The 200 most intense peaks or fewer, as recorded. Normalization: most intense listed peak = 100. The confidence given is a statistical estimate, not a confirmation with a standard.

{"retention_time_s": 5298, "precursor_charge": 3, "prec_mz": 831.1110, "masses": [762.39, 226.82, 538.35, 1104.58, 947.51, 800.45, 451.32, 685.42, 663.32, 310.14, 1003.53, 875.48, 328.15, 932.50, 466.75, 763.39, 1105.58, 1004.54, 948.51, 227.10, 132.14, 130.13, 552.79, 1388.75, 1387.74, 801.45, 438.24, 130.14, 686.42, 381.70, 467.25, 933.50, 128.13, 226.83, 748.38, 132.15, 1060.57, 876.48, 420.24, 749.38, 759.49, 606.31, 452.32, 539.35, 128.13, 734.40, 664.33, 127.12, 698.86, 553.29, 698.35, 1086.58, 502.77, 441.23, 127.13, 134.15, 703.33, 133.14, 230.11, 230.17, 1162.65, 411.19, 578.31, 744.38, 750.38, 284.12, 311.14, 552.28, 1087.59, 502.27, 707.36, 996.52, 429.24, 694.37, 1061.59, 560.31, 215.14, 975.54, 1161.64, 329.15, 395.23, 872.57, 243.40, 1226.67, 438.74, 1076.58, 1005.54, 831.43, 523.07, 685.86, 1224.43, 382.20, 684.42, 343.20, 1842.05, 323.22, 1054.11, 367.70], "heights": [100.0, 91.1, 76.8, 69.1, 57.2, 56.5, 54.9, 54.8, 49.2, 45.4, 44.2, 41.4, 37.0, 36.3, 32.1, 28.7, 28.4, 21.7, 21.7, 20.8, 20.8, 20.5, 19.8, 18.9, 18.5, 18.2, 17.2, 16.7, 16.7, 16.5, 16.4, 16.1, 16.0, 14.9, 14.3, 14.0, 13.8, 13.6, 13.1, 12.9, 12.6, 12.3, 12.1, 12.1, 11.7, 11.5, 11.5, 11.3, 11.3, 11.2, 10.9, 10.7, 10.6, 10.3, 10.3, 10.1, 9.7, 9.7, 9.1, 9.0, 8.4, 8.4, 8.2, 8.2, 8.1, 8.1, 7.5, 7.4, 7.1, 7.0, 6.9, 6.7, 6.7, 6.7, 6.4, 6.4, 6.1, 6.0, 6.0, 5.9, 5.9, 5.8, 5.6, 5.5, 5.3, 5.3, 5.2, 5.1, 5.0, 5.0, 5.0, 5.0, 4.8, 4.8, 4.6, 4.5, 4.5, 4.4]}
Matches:
- [+304.2071]-DGEGVLGATPETLFDFSK[+304.2071] (99%)
Chemical formula: C100[13C]14H177N21[15N]4O36; Share of listed intensity explained: 73%; Bond coverage: 14 of 17; Protein: Menaquinone-specific isochorismate synthase (menF, Q6MHQ4); Residues: 164-181; Taxon: Bdellovibrio bacteriovorus; Order not fixed by the main ion series: G2-E3, P10-E11, T12-L13
Annotated peaks: 762.39 b5+; 538.35 y2+; 1104.58 b9+; 947.51 y5+; 800.45 y4+; 451.32 y1+; 685.42 y3+; 663.32 b4+; 310.14 internal TPE-H2O; 1003.53 b8+; 875.48 b6+; 328.15 internal TPE; 932.50 b7+; 763.39 b5+ 13C; 1105.58 b9+ 13C; 1004.54 b8+ 13C; 948.51 y5+ 13C; 227.10 internal PE; 132.14 tag reporter; 130.13 tag reporter; 1388.75 y9+ 13C; 1387.74 y9+; 801.45 y4+ 13C; 130.14 tag reporter; 686.42 y3+ 13C; 933.50 b7+ 13C; 128.13 tag reporter; 132.15 tag reporter; 876.48 b6+ 13C; 420.24 b1+; 606.31 b3+; 452.32 y1+ 13C; 539.35 y2+ 13C; 128.13 tag reporter; 734.40 a5+; 664.33 b4+ 13C; 127.12 tag reporter; 1086.58 b9-H2O+; 441.23 internal PETL; 127.13 tag reporter; 134.15 tag reporter; 703.33 internal PETLFD; 133.14 tag reporter; 230.11 internal GAT; 578.31 a3+; 744.38 b5-H2O+; 311.14 internal TPE-H2O 13C; 1087.59 b9-H2O+ 13C; 694.37 y9++; 215.14 internal TL; 975.54 a8+; 1161.64 y7+; 329.15 internal TPE 13C; 1076.58 a9+; 1005.54 b8+ 13C2; 685.86 y9-NH3++; 343.20 internal LGAT

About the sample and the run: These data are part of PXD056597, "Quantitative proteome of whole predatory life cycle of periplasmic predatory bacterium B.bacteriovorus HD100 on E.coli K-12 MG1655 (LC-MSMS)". In terms of species, the sample is from Bdellovibrio bacteriovorus HD100. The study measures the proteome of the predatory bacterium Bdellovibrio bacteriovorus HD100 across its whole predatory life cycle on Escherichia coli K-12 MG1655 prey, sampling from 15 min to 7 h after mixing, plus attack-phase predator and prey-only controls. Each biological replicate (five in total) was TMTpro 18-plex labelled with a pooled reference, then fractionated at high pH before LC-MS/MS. Sample details: strain: HD100 and K-12 MG1655; material: cell pellet; genotype: wild type; medium: Ca/HEPES buffer. The protease here was trypsin. For these measurements the instrument was Orbitrap Fusion Lumos.